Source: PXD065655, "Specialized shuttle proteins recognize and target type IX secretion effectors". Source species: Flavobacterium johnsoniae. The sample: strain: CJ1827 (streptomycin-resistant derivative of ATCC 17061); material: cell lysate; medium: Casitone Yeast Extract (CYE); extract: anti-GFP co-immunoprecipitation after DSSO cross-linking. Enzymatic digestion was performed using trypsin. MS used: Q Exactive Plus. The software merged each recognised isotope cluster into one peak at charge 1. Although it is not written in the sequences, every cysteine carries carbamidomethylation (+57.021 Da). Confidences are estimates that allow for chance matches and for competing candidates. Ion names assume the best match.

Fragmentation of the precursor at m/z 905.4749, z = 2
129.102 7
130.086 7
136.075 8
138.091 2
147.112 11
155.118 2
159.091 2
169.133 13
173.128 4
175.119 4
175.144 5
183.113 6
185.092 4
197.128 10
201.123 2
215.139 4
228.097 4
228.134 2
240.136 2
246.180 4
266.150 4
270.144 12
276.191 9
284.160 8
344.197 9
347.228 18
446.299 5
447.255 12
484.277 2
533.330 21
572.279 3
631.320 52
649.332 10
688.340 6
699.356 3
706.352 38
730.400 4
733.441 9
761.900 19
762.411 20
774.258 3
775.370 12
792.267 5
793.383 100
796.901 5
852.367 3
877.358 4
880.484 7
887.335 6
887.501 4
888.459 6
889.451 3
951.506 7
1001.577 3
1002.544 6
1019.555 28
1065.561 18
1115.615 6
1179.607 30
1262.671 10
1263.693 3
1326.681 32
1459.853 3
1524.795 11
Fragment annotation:
y1-H2O 129.102
y1-NH3 130.086
y1 147.112
a2 173.128
b2-H2O 183.113
b2 201.123
y2 246.180
int(SPV-H2O) 266.150
b3-H2O 270.144
int(SPV) 284.160
int(PVF) 344.197
y3 347.228
y4 446.299
b5 484.277
y5 533.330
int(PVFNN) 572.279
y7 733.441
y14++ 761.900
y15-NH3++ 796.901
y8 880.484
y9 951.506
y10 1065.561
y11 1179.607
y12-CH4SO 1262.671
y12 1326.681
Proposed peptide: LSSPVFNNAM[Oxidation]TVSVTVK, very strong
Molecular formula: C79H132N20O26S; Monoisotopic mass: 1808.9342 Da; Intensity explained: 38%; Cleavages seen: 13 of 16; From protein: Beta-glucosidase (SAMN05444388_104193, A0A1M5MJ24); Protein positions: 683-699; Measured neutral mass: 1808.935 Da; Stretches of unproven order: L1-S2, P4-V5, T11-V12